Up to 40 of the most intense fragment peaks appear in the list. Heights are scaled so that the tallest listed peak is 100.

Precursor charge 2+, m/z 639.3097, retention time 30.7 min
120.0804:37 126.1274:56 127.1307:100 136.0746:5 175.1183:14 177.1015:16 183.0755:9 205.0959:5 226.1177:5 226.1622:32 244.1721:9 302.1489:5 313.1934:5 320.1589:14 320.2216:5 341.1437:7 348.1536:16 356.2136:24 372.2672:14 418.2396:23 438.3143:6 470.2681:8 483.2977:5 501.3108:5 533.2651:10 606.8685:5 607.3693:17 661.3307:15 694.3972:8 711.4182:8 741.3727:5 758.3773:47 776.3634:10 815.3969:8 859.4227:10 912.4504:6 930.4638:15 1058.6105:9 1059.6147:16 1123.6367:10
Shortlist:
1. (+42.01)-TGFATPQDTAAR (very strong)
Modifications: acetylation on the N-terminus
Molecular formula: C54H84N16O20
Calculated mass: 1276.6048 Da
Precursor mass error: +0.1 ppm
Matched intensity: 36%
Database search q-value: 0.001
Source protein: Phosphotransferase (KCV87_02495, A0AA45L8B0)
Neutral mass: 1276.605 Da
Order taken from the database: T1-F3, T9-A11
Labelled peaks:
758.3773 → y7
120.0804 → immonium F
418.2396 → y4
348.1536 → b3
661.3307 → y6
930.4638 → y9
175.1183 → y1
320.1589 → a3
859.4227 → y8
533.2651 → y5
183.0755 → b2-18
341.1437 → int. PQD
912.4504 → y9-18

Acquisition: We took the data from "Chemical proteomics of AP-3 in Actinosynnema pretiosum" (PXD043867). This one is from Actinosynnema pretiosum. The study asks which proteins of the ansamitocin P-3 (AP-3) producer Actinosynnema pretiosum bind its own product. Cell lysates were photo-crosslinked with an AP-3-derived diazirine-alkyne probe (QG-YNE) or a control probe lacking AP-3 (dead-YNE), enriched on streptavidin, and compared by TMT 2-plex in three assays with different UV exposure times. Experimental condition: strain: ATCC 31280; material: mycelium cell lysate; genotype: wild type; extract: photoaffinity probe pull-down, streptavidin enrichment; tmt mix: dead-YNE control probe (126) and QG-YNE AP-3 probe (127). Protein digestion was performed with trypsin. Instrument and fragmentation method: Orbitrap Fusion Lumos, HCD.